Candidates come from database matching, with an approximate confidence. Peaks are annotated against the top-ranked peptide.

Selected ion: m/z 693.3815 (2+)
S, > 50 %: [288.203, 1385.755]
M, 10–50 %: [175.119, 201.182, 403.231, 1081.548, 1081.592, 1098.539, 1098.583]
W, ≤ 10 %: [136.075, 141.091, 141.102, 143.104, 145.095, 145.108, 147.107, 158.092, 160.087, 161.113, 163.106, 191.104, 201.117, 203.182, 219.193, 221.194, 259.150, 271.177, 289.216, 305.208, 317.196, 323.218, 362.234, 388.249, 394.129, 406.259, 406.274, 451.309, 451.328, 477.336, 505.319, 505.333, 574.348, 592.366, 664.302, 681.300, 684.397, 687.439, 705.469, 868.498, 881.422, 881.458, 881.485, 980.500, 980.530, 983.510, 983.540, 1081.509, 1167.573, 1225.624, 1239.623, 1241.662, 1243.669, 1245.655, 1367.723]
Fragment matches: [(175.119, "y1 +R"), (288.203, "y2 +L"), (403.231, "y3 +D"), (881.422, "y7"), (980.500, "y8 +V"), (406.259, "b1 +(itraq8)-T"), (505.333, "b2 +V"), (592.366, "b3 +S"), (868.498, "b5 +IY"), (983.540, "b6 +D"), (1098.583, "b7 +D"), (158.092, "y1-NH3"), (271.177, "y2-NH3"), (664.302, "y5-NH3"), (574.348, "b3-H2O"), (687.439, "b4-H2O"), (477.336, "a2"), (1385.755, "p"), (136.075, "Y immonium")]
Ranked matches:
#1 (itraq8)-TVSIYDDLR, probability 99%
Elemental formula: C54[13C]7H100N15[15N]O20; Calculated monoisotopic mass: 1384.7505 Da; Precursor error: -1.5 ppm; Intensity explained: 56%; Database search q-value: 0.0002

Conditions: Organism of origin: Arachis hypogaea. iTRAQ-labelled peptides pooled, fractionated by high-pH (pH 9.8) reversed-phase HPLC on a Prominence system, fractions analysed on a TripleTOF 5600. The proteins had been digested by trypsin. Measured on TripleTOF 5600.